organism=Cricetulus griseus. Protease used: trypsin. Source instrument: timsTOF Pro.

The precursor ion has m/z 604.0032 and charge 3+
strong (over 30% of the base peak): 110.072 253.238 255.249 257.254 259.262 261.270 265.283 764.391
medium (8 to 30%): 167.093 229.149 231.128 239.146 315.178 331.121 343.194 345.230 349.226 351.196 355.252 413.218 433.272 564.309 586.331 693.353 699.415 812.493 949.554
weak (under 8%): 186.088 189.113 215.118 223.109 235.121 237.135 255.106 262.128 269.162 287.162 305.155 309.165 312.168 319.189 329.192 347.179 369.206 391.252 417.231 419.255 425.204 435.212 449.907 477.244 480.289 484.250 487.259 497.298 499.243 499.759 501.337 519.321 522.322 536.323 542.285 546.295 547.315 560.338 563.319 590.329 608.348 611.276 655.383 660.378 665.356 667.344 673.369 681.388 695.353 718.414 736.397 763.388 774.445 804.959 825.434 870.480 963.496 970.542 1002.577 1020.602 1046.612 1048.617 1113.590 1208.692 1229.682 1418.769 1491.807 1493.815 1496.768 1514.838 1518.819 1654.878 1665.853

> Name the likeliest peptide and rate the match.
(+304.21)-QMEAPHIIVGTPGR - 0.99

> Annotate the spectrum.
immonium H 110.072 | y2-NH3 215.118 | y3-NH3 312.168 | y3 329.192 | y4-NH3 413.218 | b1 433.272 | y5 487.259 | b6^2+ 499.759 | a2 536.323 | b2-H2O 546.295 | b2 564.309 | y6 586.331 | a3 665.356 | b3 693.353 | y7 699.415 | a4 736.397 | b4 764.391 | y8 812.493 | y9 949.554 | y10 1046.612 | y12-NH3 1229.682

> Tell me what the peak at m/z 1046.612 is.
The ion y10 gives the peak at m/z 1046.612; it corresponds to the last 10 residues (PHIIVGTPGR), charge 1+.